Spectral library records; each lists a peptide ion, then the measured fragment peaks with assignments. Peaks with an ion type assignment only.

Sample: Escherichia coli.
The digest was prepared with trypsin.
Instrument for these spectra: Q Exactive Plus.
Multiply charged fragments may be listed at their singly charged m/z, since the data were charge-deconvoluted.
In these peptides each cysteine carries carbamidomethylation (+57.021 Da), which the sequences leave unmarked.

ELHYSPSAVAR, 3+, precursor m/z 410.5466
102.055 : 0.074 <a1>; 110.072 : 0.534 <immonium H>; 136.076 : 0.318 <immonium Y>; 175.119 : 0.563 <y1>; 215.139 : 0.268 <a2>
229.130 : 0.136 <y2-NH3>; 246.156 : 0.792 <y2>; 300.677 : 0.100 <y6^2+>; 345.225 : 0.939 <y3>; 362.183 : 0.213 <b3-H2O>
380.191 : 0.300 <b3>; 416.262 : 1.000 <y4>; 503.293 : 0.666 <y5>; 525.248 : 0.071 <b4-H2O>; 612.276 : 0.781 <b5-H2O>
630.287 : 0.417 <b5>
Conf.: 0.99

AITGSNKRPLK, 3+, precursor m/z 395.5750
129.102 : 0.055 <y1-H2O>; 147.113 : 0.017 <y1>; 157.134 : 0.385 <a2>; 159.077 : 0.017 <int. TG>; 185.128 : 0.087 <b2>
421.766 : 0.013 <y7^2+>; 441.270 : 0.014 <y8-H2O^2+>; 491.795 : 0.063 <y9-H2O^2+>; 513.353 : 0.019 <y4>; 557.341 : 0.031 <y10^2+>
899.544 : 0.137 <y8>; 983.572 : 0.157 <y9-NH3>; 1000.592 : 1.000 <y9>
Conf.: 0.99

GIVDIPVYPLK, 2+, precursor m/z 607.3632
143.118 : 0.560 <a2>; 171.113 : 0.469 <b2>; 357.250 : 0.403 <y3>; 385.208 : 0.269 <b4>; 520.313 : 0.055 <y4>
716.434 : 1.000 <y6>; 944.546 : 0.287 <y8>; 1043.610 : 0.184 <y9>
Conf.: 0.99